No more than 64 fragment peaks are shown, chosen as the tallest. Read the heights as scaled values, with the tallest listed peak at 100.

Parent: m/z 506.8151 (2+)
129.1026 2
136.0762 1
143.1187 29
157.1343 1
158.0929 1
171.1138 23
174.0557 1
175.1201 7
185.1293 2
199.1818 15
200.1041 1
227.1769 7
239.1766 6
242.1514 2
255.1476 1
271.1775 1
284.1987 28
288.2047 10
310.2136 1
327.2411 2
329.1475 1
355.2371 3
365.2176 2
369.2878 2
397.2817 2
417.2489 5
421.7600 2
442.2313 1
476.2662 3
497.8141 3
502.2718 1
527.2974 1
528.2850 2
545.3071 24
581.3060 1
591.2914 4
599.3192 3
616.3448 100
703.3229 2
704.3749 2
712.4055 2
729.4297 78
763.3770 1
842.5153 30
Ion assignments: 175.12 -> y(1) +R; 288.20 -> y(2) +L; 417.25 -> y(3) +E; 545.31 -> y(4) +Q; 616.34 -> y(5) +A; 729.43 -> y(6) +L; 365.22 -> y(6)(2+); 842.52 -> y(7) +L; 421.76 -> y(7)(2+); 171.11 -> b(2) +GL; 284.20 -> b(3) +L; 397.28 -> b(4) +L; 158.09 -> y(1)-NH3; 271.18 -> y(2)-NH3; 527.30 -> y(4)-H2O; 528.29 -> y(4)-NH3; 599.32 -> y(5)-NH3; 712.41 -> y(6)-NH3; 143.12 -> a(2); 369.29 -> a(4); 497.81 -> prec-H2O(2+); 157.13 -> int. LA-CO; 185.13 -> int. LA; 199.18 -> int. LL-CO; 200.10 -> int. AQ; 227.18 -> int. LL; 329.15 -> int. AQE; 442.23 -> int. LAQE
Proposed peptide: GLLLAQELR
Estimated confidence: 99%
Modifications: none; Precursor mass error: +7.9 ppm; Intensity explained: 92%; Bonds covered: 7 of 8; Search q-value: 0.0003; Precursor neutral mass: 1011.616 Da; Order not fixed by the main ion series: G1-L2

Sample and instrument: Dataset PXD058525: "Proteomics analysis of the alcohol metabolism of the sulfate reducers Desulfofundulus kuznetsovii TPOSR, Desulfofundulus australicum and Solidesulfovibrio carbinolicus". Sample conditions: material: cells; genotype: wild type; treatment: electron donor: ethanol; dose: 20 mM; medium: sulfate basal medium with cobalt and vitamin B12; time: mid-exponential phase. Enzyme: trypsin. Acquisition details: instrument Orbitrap Exploris 480, fragmentation HCD.